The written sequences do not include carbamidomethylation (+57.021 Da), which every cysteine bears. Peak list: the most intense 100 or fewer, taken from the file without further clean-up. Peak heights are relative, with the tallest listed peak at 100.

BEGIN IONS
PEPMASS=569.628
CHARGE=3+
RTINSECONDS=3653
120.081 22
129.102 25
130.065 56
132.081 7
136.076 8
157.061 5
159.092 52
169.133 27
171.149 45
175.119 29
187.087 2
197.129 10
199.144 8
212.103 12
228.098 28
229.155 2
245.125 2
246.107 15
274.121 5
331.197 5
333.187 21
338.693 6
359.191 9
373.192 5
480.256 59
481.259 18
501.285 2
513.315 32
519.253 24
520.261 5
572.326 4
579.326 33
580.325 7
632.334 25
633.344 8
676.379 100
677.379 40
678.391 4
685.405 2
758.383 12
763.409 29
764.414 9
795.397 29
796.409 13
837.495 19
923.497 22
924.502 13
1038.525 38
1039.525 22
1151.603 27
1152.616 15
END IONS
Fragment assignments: 175.119: y1; 333.187: y3; 480.256: y4; 579.326: y5; 676.379: y6; 338.693: y6 2+; 763.409: y7; 501.285: b4; 572.326: b5; 758.383: b7; 245.125: y2-NH3; 169.133: internal PV-CO; 197.129: internal PV; 274.121: internal CL; 373.192: internal CLV; 120.081: immonium F; 159.092: immonium W; 481.259: y4 M+1; 580.325: y5 M+1; 677.379: y6 M+1; 764.414: y7 M+1
Possible identities:
1) KCLVAEGWSPVFASR - 0.99
Modified residues: only the fixed ones; Molecular formula: C77H119N21O21S; Calculated mass: 1705.8610 Da; Backbone bonds with an ion: 9 of 14; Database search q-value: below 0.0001; Measured neutral mass: 1705.862 Da; Stretches of unproven order: K1-V4, E6-G7, A13-S14
Another precursor seems to contribute: VVSSAIIDKYIGESAR/3 at m/z 569.98, with 199.144: b2; 519.253: y5; 632.334: y6; 795.397: y7; 923.497: y8; 1038.525: y9; 1151.603: y10

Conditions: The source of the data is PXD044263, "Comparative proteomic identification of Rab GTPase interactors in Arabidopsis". Sample species: Arabidopsis thaliana. Sample details: strain: Col-0; material: roots; treatment: naphthyl acetic acid; dose: 5 µM; time: 3 days after treatment (17 days growth); medium: 0.3x Murashige and Skoog, 1% sucrose, liquid; extract: anti-GFP co-immunoprecipitation of crosslinked microsomes. The sample was digested using trypsin. The instrument used was Q Exactive.